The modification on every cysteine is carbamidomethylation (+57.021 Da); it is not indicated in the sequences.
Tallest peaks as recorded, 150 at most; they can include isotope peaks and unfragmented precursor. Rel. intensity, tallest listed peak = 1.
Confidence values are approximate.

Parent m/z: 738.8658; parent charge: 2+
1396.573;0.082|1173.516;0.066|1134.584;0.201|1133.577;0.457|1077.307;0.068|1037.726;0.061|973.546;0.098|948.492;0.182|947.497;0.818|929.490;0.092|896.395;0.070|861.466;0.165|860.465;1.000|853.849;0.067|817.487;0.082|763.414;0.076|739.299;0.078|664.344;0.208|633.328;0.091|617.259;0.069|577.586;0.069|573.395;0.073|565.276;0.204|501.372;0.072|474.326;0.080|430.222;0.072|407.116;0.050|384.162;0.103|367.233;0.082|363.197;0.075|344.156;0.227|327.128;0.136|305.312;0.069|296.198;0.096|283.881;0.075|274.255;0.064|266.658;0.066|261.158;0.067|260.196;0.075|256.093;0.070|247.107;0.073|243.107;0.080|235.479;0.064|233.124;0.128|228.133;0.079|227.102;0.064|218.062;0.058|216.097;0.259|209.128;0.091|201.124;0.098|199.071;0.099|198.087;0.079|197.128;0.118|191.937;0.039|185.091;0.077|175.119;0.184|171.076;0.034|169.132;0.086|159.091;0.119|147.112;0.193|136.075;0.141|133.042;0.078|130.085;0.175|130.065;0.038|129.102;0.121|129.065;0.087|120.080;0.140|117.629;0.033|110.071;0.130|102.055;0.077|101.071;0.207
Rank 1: TNQWSPVVAMTSR (99%)
PTMs: none
Calculated monoisotopic mass: 1475.7191 Da
Precursor error: -1.4 ppm
Matched intensity: 59%
Bonds covered: 9 of 12
Measured neutral mass: 1475.717 Da
Ions assigned:
immonium Q 101.071
immonium W 159.091
int PV-CO 169.132
y1 175.119
int SP 185.091
int PV 197.128
b2-H2O 198.087
b2-NH3 199.071
b2 216.097
int NQ 243.107
int PVV 296.198
b3-NH3 327.128
b3 344.156
y3 363.197
int PVVA 367.233
y5 565.276
y6 664.344
y7 763.414
y8 860.465
y8 M+1 861.466
y9-H2O 929.490
y9 947.497
y9 M+1 948.492
y10 1133.577
y10 M+1 1134.584

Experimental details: Experimental condition: run type: standard. The experiment used HCD for fragmentation. These are synthetic peptides, not a digest.